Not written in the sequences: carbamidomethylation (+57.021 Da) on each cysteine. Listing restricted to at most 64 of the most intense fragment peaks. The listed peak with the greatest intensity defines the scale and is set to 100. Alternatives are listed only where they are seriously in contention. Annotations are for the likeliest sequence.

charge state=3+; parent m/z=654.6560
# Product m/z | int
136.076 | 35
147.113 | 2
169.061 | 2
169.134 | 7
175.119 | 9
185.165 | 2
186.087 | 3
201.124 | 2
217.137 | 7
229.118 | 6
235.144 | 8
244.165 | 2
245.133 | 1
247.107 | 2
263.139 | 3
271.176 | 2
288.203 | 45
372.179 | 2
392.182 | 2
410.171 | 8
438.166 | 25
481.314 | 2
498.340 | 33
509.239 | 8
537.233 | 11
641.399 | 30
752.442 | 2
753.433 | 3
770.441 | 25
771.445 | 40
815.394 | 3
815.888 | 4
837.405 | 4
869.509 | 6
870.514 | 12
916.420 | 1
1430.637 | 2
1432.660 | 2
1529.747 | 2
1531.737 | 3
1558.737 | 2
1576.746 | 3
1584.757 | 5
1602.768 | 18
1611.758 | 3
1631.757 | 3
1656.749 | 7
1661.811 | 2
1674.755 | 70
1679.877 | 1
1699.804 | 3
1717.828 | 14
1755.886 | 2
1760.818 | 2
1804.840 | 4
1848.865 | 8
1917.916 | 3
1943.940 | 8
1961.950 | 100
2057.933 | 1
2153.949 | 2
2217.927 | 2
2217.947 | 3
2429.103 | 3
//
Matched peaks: -
Best candidate: no confident match

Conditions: The sample was taken from Arabidopsis thaliana. Sample conditions: strain: Col-0; material: root; treatment: biotin 150 µM, 1 h; extract: streptavidin pull-down of biotinylated proteins. Peptides were generated by digestion with trypsin. What were the spectra measured on? Q Exactive HF. Charge deconvolution was applied to those fragments whose charge was readable.